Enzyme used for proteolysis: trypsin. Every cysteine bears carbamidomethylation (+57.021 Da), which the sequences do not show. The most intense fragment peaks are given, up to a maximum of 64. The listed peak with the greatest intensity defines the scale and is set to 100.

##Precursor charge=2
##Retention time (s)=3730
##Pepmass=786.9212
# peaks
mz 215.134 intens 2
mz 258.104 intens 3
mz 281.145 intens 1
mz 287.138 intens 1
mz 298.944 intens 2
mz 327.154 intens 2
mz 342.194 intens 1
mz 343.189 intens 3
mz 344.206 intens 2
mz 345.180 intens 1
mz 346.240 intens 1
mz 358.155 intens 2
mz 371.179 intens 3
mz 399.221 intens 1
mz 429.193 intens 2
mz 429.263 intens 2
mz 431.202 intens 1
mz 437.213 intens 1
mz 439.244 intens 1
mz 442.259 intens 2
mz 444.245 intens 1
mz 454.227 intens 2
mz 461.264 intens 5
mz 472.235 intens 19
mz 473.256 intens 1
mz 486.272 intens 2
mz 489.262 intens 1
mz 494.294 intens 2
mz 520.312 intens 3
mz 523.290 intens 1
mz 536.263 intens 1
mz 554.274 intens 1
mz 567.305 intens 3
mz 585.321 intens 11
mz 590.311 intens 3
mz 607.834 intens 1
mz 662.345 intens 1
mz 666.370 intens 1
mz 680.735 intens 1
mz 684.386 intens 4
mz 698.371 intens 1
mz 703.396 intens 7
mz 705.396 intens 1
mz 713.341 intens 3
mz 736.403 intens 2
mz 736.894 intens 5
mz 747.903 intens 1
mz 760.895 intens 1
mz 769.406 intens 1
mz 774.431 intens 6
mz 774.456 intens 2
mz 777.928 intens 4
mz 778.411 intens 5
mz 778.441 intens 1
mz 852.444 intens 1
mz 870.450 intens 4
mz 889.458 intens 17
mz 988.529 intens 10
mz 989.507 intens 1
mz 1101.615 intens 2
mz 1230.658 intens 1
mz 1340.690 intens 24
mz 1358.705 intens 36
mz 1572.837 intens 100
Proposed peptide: TIQELVDALEDAKK
P(correct): 99%
Also possible: nothing close
Modified residues: none; Elemental formula: C68H117N17O25; Precursor mass error: -8.1 ppm; Matched intensity: 82%; Neutral mass: 1571.828 Da
Ion assignments:
346.24: y(3)
461.26: y(4)
590.31: y(5)
703.40: y(6)
774.43: y(7)
889.46: y(8)
988.53: y(9)
1101.62: y(10)
1230.66: y(11)
1358.71: y(12)
736.40: y(13)^2
215.13: b(2)
343.19: b(3)
472.24: b(4)
585.32: b(5)
684.39: b(6)
870.45: b(8)
444.25: y(4)-17
1340.69: y(12)-18
454.23: b(4)-18
567.31: b(5)-18
666.37: b(6)-18
852.44: b(8)-18
777.93: p-18^2
778.41: p-17^2
1572.84: p
399.22: LVDA internal
429.19: DALE internal